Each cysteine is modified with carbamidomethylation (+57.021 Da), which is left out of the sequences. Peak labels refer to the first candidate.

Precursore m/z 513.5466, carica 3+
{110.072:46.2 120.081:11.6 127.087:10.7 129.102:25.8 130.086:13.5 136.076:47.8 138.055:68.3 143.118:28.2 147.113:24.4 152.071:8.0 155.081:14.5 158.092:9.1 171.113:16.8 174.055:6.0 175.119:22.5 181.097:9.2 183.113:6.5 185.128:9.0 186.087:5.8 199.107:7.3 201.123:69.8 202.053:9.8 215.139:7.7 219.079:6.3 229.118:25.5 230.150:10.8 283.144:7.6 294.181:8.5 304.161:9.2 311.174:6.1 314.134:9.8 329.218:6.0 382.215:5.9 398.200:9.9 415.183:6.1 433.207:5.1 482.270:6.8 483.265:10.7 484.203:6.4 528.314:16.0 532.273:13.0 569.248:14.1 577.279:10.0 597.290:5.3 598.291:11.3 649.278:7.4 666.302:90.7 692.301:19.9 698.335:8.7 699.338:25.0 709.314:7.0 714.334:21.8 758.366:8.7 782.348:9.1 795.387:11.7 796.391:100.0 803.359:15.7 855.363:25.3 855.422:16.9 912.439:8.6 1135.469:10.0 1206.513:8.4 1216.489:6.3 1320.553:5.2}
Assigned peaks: 666.302 -> y5, 110.072 -> immonium H, 175.119 -> y1, 803.359 -> y6, 155.081 -> b2-CH4SO, 569.248 -> y4, 120.081 -> immonium F, 1135.469 -> y8, 158.092 -> y1-NH3, 1206.513 -> y9, 649.278 -> y5-NH3, 219.079 -> b2, 1320.553 -> y10
Peptide matches:
* AM(ox)NANW(diox)HPSCFR	strong
Modified residues: oxidation on M2 and dioxidation on W6
Precursor mass error: -0.7 ppm
Matched intensity: 24%
Bond coverage: 7 of 11
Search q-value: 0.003
Order not shown by the fragments: A1-M2, N5-W6, S9-F11

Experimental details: The study covers Spodoptera frugiperda and Trichoplusia ni. Recorded for this sample: strain: Sf21; material: cells; extract: tryptic peptides, high pH reversed-phase prefractionated; method: MaxQuant Andromeda peak list, HCD FTMS. The digest was prepared with trypsin. Fragments with a clear isotope pattern were recalculated as singly charged ions.